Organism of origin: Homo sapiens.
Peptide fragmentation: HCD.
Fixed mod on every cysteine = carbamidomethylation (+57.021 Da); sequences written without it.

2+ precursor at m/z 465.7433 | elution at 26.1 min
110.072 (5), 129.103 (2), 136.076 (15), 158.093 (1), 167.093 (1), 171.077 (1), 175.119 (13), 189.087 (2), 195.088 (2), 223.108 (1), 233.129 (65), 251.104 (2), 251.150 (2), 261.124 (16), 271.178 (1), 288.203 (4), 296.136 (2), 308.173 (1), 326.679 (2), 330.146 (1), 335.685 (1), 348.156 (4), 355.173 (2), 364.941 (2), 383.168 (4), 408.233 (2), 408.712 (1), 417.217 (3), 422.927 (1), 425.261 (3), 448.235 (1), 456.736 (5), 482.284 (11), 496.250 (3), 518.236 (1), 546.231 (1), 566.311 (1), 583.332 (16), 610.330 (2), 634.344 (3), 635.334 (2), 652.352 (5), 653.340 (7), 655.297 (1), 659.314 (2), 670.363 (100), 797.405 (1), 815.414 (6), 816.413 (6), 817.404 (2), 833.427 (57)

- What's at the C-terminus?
  Arginine, i.e. R.

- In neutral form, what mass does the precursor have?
  Using (m/z − 1.00728) × 2, the mass is 929.472 Da.

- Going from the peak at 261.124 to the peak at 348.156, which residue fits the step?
  Peak-to-peak difference 87.032; matches serine (S), residue mass 87.032.

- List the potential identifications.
  #1 PYSTGHLR (prob. 0.99)

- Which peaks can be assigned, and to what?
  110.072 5 imm H
129.103 2 unassigned
136.076 15 imm Y
158.093 1 y1-NH3+
167.093 1 int GH-CO
171.077 1 int ST-H2O
175.119 13 y1+
189.087 2 int ST
195.088 2 int GH
223.108 1 int YS-CO
233.129 65 a2+
251.104 2 int YS
251.150 2 int HL
261.124 16 b2+
271.178 1 y2-NH3+
288.203 4 y2+
296.136 2 int TGH
308.173 1 int GHL
326.679 2 y6-H2O++
330.146 1 b3-H2O+
335.685 1 y6++
348.156 4 b3+
355.173 2 unassigned
364.941 2 unassigned
383.168 4 int STGH
408.233 2 y3-NH3+
408.712 1 unassigned
417.217 3 y7++
422.927 1 unassigned
425.261 3 y3+
448.235 1 unassigned
456.736 5 prec-H2O++
482.284 11 y4+
496.250 3 unassigned
518.236 1 unassigned
546.231 1 unassigned
566.311 1 unassigned
583.332 16 y5+
610.330 2 unassigned
634.344 3 unassigned
635.334 2 unassigned
652.352 5 y6-H2O+
653.340 7 y6-NH3+
655.297 1 unassigned
659.314 2 unassigned
670.363 100 y6+
797.405 1 unassigned
815.414 6 y7-H2O+
816.413 6 y7-H2O+ M+1
817.404 2 unassigned
833.427 57 y7+

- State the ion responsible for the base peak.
  For m/z 670.363, the assignment is y6+: the last 6 residues (STGHLR), charge 1+.

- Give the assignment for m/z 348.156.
  The peak at m/z 348.156 belongs to b3+, i.e. the first 3 residues (PYS), charge 1+.

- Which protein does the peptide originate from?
  Bromodomain-containing protein 4 (BRD4, O60885), residues 1053 to 1060.